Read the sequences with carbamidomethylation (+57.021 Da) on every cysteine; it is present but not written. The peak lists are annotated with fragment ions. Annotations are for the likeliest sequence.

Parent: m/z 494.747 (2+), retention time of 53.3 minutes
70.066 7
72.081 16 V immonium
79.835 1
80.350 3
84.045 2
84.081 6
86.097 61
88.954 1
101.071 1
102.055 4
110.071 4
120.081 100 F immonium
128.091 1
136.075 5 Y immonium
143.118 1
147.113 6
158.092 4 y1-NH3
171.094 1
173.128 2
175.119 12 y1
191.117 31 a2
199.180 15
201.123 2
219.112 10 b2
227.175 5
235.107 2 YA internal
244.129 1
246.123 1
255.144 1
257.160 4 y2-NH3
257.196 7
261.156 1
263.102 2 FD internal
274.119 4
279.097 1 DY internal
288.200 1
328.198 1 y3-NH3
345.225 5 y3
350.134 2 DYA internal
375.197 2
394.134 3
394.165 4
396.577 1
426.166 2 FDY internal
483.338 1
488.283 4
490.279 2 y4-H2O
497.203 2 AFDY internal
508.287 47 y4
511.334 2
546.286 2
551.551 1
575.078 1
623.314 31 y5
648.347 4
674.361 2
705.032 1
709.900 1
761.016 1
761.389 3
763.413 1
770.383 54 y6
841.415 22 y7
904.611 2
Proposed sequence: FAFDYAVR - 0.99
Chemical formula: C48H65N11O12 | Matched intensity: 66% | Bonds covered: 6 of 7 | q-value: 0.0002 | Measured neutral mass: 987.479 Da
Likely also present: LLSWLNNK (2+, m/z 494.28): y1 (147.113), b2 (227.175), y2 (261.156), y3 (375.197), y4 (488.283), y5 (674.361), y6 (761.389)

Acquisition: Organism(s): Schistosoma mansoni. Conditions of this sample: material: esophageal fragment of adult worm; time: adult, 45 days after mouse infection. Enzyme: trypsin. Which instrument? Q Exactive HF.